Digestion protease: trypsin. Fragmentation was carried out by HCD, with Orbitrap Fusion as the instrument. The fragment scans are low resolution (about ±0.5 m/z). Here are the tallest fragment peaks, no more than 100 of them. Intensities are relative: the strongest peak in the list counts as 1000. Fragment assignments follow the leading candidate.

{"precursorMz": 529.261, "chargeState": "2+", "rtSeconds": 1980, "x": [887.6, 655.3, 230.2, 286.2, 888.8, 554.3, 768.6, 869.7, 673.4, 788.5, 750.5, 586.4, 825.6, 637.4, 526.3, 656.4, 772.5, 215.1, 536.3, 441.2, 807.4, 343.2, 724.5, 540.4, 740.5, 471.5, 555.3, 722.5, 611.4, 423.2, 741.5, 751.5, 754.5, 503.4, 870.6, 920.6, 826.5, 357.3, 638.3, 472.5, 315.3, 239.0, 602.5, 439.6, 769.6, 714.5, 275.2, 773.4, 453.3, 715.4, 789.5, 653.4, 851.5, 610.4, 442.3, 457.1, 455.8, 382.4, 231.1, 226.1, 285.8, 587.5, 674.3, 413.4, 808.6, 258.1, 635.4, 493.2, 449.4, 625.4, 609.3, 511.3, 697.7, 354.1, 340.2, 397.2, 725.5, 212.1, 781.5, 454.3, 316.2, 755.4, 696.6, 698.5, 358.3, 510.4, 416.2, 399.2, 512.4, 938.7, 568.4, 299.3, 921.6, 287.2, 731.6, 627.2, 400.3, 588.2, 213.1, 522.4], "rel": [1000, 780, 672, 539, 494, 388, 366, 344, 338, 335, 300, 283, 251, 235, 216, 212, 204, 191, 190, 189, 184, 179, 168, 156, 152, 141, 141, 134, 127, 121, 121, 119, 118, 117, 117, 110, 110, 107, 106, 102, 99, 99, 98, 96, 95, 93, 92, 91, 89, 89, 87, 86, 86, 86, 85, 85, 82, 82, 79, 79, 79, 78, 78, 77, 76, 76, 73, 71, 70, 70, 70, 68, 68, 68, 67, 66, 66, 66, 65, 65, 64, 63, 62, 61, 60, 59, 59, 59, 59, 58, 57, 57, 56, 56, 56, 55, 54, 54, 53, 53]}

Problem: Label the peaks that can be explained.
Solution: b3+ at 286.2, a4+ at 357.3, y4-H2O+ at 453.3, y4+ at 471.5, y5-H2O+ at 568.4, y5+ at 586.4, y6+ at 673.4, y6+ iso1 at 674.3, b7+ at 724.5, b7+ iso1 at 725.5, y7-H2O+ at 754.5, y7-H2O+ iso1 at 755.4, y7+ at 772.5, y7+ iso1 at 773.4, b8-H2O+ at 807.4, b8-H2O+ iso1 at 808.6, b8+ at 825.6, b8+ iso1 at 826.5, y8+ at 887.6, y8+ iso1 at 888.8, b9-H2O+ at 920.6, b9-H2O+ iso1 at 921.6, b9+ at 938.7

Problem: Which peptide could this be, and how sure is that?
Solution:
1. AVDVSDHTIT (99%)

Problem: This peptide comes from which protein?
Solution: Acetolactate synthase small subunit 1, chloroplastic (AHASS1, Q93YZ7), residues 429 to 438; number of other genes with the same peptide: 1.

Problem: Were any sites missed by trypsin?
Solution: No missed cleavages.

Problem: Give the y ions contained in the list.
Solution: y4, y5, y6, y7 and y8.

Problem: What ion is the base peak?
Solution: m/z 887.6 is assigned as y8+, that is, the last 8 residues (DVSDHTIT), charge 1+.